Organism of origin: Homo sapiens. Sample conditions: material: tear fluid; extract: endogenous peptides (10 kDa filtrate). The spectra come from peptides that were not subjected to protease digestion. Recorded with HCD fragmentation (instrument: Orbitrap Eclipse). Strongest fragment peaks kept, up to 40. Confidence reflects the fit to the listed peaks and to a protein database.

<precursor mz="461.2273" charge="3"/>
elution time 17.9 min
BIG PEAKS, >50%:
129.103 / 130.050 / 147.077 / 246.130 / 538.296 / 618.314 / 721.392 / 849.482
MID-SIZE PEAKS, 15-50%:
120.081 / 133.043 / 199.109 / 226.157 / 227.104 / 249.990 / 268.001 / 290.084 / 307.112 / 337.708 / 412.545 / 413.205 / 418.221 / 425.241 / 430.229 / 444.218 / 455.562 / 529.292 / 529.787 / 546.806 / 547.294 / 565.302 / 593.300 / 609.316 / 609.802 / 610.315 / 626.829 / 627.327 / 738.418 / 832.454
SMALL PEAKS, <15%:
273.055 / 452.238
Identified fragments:
147.077 → y1
307.112 → y2
430.229 → b3
593.300 → b4
721.392 → b5
849.482 → b6
425.241 → b6^2+
538.296 → b8^2+
618.314 → b9^2+
130.050 → y1-17
290.084 → y2-17
413.205 → b3-17
832.454 → b6-17
529.292 → b8-18^2+
529.787 → b8-17^2+
609.316 → b9-18^2+
609.802 → b9-17^2+
133.043 → a1
246.130 → a2
565.302 → a4
455.562 → precursor-17^3+
199.109 → int. PE-28
226.157 → int. KP
227.104 → int. PE
Suggested sequence: C(+57.02)LRYKKPEC(+57.02)Q
Estimated confidence: confident, 99%
Modifications: carbamidomethylation on C1 and carbamidomethylation on C9; Calculated monoisotopic mass: 1380.6642 Da; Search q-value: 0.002; Protein's organism: Homo sapiens; Precursor neutral mass: 1380.660 Da